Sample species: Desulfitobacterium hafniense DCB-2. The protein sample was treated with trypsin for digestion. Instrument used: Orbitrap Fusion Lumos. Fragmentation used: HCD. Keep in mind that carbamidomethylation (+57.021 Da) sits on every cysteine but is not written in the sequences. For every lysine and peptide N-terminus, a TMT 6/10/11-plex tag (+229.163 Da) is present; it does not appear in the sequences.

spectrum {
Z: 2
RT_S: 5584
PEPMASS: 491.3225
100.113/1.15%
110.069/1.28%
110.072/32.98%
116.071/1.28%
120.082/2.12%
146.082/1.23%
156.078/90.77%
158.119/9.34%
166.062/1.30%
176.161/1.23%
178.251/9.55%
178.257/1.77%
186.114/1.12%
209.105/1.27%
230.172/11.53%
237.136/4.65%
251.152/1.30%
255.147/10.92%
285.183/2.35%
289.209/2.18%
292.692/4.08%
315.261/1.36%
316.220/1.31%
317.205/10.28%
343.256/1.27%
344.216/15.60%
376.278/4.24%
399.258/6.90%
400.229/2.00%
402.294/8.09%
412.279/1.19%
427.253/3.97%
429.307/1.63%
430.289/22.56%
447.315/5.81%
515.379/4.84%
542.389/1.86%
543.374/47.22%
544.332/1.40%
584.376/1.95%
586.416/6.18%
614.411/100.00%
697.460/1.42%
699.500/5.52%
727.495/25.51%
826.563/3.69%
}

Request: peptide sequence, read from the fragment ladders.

Precursor at m/z 491.3225 and 2+, hence neutral mass 980.630 Da.

From the N-terminus, the b series, with one proton (1.007) as its origin:
b1 317.205: +316.198 = S with the terminal +229.16
b2 430.289: +113.084 = L/I
b3 543.374: +113.085 = L/I
b4 614.411: +71.037 = A
b5 727.495: +113.084 = L/I
b6 826.563: +99.068 = V
Step from the last b ion to MH+ less water: 137.06 = H

Peptide match SILAIVH; calc. mass 980.622 Da. Telling L from I takes more than these masses.

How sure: high
Labelled peaks: 110.072 = H immonium, 156.078 = y1, 230.172 = whole tag, 237.136 = y2-H2O, 255.147 = y2, 289.209 = a1, 317.205 = b1, 402.294 = a2, 412.279 = b2-H2O, 430.289 = b2, 515.379 = a3, 543.374 = b3, 586.416 = a4, 614.411 = b4, 699.500 = a5, 727.495 = b5, 826.563 = b6